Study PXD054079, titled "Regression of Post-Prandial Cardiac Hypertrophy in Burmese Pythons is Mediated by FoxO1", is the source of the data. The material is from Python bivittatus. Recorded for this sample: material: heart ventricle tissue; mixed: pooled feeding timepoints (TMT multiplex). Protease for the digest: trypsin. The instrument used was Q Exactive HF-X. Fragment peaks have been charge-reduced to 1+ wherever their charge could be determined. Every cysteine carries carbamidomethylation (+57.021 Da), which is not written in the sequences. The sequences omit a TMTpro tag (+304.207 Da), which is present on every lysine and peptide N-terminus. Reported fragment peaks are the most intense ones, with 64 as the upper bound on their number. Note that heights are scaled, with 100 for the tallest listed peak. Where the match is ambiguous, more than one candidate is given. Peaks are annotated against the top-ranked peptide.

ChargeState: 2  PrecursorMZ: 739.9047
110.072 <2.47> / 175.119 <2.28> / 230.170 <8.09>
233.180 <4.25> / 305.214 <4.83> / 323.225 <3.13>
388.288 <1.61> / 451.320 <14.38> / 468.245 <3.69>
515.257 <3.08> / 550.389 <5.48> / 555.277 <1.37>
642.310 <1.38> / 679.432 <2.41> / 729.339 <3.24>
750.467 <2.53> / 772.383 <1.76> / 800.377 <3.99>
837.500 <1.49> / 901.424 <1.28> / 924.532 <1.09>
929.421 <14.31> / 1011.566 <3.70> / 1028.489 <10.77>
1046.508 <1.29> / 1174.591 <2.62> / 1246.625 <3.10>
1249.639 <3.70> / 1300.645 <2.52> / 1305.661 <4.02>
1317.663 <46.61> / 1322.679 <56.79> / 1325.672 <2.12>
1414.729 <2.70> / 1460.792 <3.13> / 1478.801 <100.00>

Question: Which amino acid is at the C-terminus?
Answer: Lysine, written K.

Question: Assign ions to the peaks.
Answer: 451.320 is y1 | 550.389 is y2 | 679.432 is y3 | 750.467 is y4 | 837.500 is y5 | 924.532 is y6 | 1011.566 is y7 | 468.245 is b1 | 555.277 is b2 | 642.310 is b3 | 729.339 is b4 | 800.377 is b5 | 929.421 is b6 | 1028.489 is b7 | 772.383 is a5 | 901.424 is a6 | 1478.801 is prec | 305.214 is whole tag

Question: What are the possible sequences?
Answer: M(+31.99)SSSAEVK [probable]

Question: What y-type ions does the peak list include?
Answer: y1, y2, y3, y4, y5, y6 and y7.